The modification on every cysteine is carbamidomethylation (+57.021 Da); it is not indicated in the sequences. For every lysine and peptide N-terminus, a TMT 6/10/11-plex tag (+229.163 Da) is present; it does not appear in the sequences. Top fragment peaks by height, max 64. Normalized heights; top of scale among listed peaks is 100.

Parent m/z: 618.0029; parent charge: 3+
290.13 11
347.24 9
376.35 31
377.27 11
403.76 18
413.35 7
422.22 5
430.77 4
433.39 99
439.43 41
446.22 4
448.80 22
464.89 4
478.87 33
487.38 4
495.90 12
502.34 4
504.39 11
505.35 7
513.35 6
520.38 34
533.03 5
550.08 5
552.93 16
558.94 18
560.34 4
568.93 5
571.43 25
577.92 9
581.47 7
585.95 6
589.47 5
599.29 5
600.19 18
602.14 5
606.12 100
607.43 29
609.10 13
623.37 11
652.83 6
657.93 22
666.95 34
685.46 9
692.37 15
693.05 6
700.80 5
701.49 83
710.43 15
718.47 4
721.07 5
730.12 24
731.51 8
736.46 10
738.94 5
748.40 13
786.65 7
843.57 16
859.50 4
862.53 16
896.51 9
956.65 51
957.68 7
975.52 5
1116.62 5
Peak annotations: 376.35 (y1); 433.39 (y2); 520.38 (y3); 607.43 (y4); 736.46 (y5); 896.51 (y6); 448.80 (y6²⁺); 571.43 (b3); 685.46 (b4); 786.65 (b5); 843.57 (b6); 422.22 (b6²⁺); 956.65 (b7); 478.87 (b7²⁺); 1116.62 (b8); 558.94 (b8²⁺); 623.37 (b9²⁺); 666.95 (b10²⁺); 710.43 (b11²⁺); 738.94 (b12²⁺); 502.34 (y3-H2O); 589.47 (y4-H2O); 718.47 (y5-H2O); 413.35 (b6-H2O²⁺); 657.93 (b10-H2O²⁺); 701.49 (b11-H2O²⁺); 730.12 (b12-H2O²⁺); 377.27 (y1 isotope); 957.68 (b7 isotope)
Leading candidate: DLINTGICESSGK, firm
PTMs: only the fixed ones
Elemental formula: C72[13C]8H136N18[15N]2O27S
Theoretical neutral mass: 1850.9814 Da
Bonds covered: 10 of 12
Observed mass: 1850.987 Da
Residues whose order the peaks leave open: D1-I3

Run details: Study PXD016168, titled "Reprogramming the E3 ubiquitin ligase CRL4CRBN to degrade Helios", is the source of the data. The origin of the sample is Homo sapiens. Experimental condition: run type: fraction series; strain: Jurkat; material: cells; health: T-cell acute lymphoblastic leukemia cell line; time: 4 hours; tmt channels: vehicle (DMSO) x3, ALV1 1 µM, ALV2 1 µM; fraction: 18. The digesting enzyme was trypsin. Measured on Orbitrap Fusion Lumos (CID). Expect fragment mass errors of up to 0.5 m/z.